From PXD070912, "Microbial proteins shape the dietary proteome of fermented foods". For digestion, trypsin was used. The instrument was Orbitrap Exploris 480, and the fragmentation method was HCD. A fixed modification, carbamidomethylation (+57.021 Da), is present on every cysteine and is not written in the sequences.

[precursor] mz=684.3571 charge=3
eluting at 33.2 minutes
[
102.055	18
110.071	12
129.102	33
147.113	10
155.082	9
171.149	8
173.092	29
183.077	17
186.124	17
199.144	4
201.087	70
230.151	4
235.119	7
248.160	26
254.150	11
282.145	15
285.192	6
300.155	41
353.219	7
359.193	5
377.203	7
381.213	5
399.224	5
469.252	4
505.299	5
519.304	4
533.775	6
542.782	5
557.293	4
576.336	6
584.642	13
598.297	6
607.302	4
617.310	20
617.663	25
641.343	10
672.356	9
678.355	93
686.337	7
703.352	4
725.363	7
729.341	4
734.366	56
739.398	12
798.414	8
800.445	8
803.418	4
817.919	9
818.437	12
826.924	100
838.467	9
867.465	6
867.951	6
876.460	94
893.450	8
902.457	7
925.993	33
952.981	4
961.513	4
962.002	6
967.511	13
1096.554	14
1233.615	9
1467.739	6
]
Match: EAVVGKPHHEEVYAKETK (secure, 99%)
Mods: none; Elemental formula: C91H143N25O29; Precursor mass error: +0.5 ppm; Explained intensity: 91%; Bonds covered: 16 of 17; Observed mass: 2050.049 Da; Stretches of unproven order: P7-H8
Fragment ions: a1 at 102.055, immonium H at 110.071, y1-H2O at 129.102, y1 at 147.113, VV-CO internal at 171.149, a2 at 173.092, b2-H2O at 183.077, GK internal at 186.124, VV internal at 199.144, b2 at 201.087, y2-H2O at 230.151, PH internal at 235.119, y2 at 248.160, b3-H2O at 282.145, VGK internal at 285.192, b3 at 300.155, y3-H2O at 359.193, y3 at 377.203, b4-H2O at 381.213, b4 at 399.224, b9-H2O++ at 469.252, y4 at 505.299, b10-H2O++ at 533.775, b10++ at 542.782, y5 at 576.336, y15+++ at 584.642, b11-H2O++ at 598.297, b11++ at 607.302, y10++ at 617.310, y16+++ at 617.663, y17+++ at 641.343, precursor-H2O+++ at 678.355, y12-H2O++ at 725.363, y12++ at 734.366, y6 at 739.398, y13++ at 798.414, b8-H2O at 800.445, y14-H2O++ at 817.919, y14++ at 826.924, y7 at 838.467, y15-NH3++ at 867.951, y15++ at 876.460, b16-H2O++ at 893.450, b16++ at 902.457, y16++ at 925.993, b17++ at 952.981, y17++ at 961.513, y8 at 967.511, y9 at 1096.554, y10 at 1233.615